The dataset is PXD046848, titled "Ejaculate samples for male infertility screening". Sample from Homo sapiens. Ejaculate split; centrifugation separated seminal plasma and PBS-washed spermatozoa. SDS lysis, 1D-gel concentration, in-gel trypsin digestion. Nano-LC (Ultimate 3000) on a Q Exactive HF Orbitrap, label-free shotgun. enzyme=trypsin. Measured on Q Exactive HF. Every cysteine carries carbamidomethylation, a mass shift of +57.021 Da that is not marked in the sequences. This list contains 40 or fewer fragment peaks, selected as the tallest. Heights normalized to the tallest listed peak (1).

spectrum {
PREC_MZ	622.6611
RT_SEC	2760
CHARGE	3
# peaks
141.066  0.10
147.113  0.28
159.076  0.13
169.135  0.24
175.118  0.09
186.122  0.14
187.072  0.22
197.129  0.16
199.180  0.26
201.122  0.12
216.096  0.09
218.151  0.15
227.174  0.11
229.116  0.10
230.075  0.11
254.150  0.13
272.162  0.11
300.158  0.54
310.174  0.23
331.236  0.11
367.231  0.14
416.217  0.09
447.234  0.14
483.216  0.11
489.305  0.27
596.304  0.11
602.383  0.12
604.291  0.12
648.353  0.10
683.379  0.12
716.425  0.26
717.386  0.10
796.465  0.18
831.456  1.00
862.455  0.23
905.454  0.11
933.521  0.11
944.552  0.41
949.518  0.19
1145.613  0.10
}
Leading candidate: KVICFVDVSTLNVEDK
Estimated confidence: fairly high
Close rivals: -
Modifications: only the fixed ones | Elemental formula: C82H136N20O27S | Theoretical neutral mass: 1864.9605 Da | Share of listed intensity explained: 13% | Bonds covered: 6 of 15 | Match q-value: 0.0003 | Protein: A-kinase anchor protein 4 (AKAP4, Q5JQC9) | Protein's organism: Homo sapiens | Order not fixed by the main ion series: K1-F5, V6-D7, S9-T10, N12-D15
Marked peaks: y1+ = 147.113 | y5+ = 604.291 | b5+ = 648.353 | y6+ = 717.386 | b7+ = 862.455 | y8+ = 905.454